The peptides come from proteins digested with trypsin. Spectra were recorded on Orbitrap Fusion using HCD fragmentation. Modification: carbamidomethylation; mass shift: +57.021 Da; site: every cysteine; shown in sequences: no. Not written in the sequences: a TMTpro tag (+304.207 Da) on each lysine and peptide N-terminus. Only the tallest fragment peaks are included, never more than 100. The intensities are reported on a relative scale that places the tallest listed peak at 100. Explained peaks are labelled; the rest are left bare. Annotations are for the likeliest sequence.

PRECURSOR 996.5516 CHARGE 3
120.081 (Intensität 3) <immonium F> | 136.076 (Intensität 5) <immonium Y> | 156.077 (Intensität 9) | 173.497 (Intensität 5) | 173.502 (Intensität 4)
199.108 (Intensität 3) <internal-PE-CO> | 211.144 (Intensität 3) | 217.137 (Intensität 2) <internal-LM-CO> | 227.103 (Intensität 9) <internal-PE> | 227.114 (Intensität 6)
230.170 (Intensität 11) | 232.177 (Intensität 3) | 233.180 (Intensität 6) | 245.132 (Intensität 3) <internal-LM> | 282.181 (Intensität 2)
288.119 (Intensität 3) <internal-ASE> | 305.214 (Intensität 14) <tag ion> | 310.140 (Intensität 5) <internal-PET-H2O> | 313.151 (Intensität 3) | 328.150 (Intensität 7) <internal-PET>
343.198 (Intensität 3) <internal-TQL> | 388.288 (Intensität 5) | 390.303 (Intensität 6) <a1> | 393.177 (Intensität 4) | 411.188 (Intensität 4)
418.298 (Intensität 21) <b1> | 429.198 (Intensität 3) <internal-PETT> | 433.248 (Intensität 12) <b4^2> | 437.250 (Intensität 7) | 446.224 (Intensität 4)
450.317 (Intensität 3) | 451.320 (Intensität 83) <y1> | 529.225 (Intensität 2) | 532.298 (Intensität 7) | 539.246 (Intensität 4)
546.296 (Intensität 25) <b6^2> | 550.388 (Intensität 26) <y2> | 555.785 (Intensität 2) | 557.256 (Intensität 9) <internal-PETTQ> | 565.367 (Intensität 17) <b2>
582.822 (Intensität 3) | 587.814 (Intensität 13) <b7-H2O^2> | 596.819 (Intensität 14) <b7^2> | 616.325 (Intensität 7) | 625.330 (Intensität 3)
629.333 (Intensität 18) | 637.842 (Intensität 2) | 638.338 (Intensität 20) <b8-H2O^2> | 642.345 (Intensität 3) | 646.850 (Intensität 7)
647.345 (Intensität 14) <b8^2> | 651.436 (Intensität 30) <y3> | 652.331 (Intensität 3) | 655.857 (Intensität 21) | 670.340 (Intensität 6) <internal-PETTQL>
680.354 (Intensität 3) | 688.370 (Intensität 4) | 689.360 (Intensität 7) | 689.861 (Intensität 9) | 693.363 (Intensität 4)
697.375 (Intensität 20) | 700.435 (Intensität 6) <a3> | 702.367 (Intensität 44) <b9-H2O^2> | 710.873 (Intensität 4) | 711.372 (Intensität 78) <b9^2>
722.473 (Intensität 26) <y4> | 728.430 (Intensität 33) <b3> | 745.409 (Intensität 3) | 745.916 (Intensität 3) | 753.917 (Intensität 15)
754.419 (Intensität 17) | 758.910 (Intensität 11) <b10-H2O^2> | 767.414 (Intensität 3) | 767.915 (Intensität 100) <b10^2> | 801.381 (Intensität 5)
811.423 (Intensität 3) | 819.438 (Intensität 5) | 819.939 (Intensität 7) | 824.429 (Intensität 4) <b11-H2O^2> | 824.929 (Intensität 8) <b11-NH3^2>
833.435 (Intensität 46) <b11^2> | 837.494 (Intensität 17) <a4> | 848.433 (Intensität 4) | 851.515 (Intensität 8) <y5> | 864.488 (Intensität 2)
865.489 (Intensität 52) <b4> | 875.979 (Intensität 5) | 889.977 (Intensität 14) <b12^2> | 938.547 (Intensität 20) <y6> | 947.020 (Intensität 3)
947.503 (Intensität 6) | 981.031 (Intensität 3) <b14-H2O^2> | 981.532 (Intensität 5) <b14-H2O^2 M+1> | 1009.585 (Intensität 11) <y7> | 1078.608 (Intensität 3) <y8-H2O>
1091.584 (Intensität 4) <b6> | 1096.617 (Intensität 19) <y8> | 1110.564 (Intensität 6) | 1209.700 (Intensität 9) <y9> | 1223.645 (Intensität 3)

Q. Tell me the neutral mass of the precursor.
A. First m/z − 1.00728, then × 3: 2986.633 Da.

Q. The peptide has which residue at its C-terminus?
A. It is lysine (K).

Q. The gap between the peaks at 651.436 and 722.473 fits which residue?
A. The residue mass of alanine (A) is 71.037, which matches the gap of 71.037.

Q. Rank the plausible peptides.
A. IFYHPETTQLMILSASEATVK (very strong)

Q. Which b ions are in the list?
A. b1, b2, b3, b4, b6, b7, b8, b9, b10, b11 and b12.

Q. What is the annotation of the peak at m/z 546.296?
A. Assignment for m/z 546.296: b6^2, i.e. the first 6 residues (IFYHPE), charge 2+.

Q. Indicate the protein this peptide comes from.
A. RNA-binding protein FXR1 (Fxr1, Q5XI81), residues 159 to 179; the same sequence is also encoded elsewhere (other genes: 1).

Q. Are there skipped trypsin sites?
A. Missed sites: 0.